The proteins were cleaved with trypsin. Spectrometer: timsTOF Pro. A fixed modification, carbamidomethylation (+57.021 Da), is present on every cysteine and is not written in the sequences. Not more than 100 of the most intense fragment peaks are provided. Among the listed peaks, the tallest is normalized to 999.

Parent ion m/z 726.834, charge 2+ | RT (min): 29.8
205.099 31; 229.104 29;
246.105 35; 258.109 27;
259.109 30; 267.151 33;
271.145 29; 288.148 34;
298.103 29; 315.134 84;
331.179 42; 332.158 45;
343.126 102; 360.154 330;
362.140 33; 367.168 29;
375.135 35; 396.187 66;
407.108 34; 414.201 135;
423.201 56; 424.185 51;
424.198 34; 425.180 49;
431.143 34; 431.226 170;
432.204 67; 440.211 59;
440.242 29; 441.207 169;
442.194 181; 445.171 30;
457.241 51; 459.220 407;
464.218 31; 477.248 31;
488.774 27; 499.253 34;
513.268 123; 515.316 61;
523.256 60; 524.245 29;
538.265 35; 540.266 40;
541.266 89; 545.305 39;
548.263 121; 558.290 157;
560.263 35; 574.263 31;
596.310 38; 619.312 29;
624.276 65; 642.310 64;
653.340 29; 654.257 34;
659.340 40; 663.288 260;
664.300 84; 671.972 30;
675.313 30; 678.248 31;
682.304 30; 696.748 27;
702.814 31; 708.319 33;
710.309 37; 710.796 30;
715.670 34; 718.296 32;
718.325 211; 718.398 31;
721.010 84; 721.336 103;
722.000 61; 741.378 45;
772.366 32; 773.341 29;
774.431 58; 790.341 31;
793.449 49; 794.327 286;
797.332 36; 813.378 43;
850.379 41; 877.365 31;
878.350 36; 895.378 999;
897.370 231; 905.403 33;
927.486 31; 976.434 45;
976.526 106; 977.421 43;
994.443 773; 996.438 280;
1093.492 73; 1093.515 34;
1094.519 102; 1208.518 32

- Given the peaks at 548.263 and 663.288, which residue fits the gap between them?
  gap=115.025; residue=aspartate (D); residue mass=115.027

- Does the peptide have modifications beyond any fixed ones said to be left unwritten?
  No modification to report.

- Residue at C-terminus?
  It is arginine (R).

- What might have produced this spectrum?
  TSGNVVTMDCVNR (very high, 99%)

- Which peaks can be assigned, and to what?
  246.105 b3
332.158 a4
343.126 b4-NH3
360.154 b4
375.135 int. DCV
407.108 int. MDC
431.226 a5
441.207 b5-H2O
442.194 b5-NH3
459.220 b5
538.265 y9-H2O^2
541.266 b6-NH3
548.263 y4
558.290 b6
624.276 y11-NH3^2
642.310 b7-NH3
659.340 b7
663.288 y5
718.325 parent-NH3^2
772.366 b8-H2O
773.341 b8-NH3
794.327 y6
877.365 y7-H2O
878.350 y7-NH3
895.378 y7
905.403 b9
976.434 y8-H2O
977.421 y8-NH3
994.443 y8
1093.515 y9

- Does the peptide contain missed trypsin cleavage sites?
  The peptide contains none.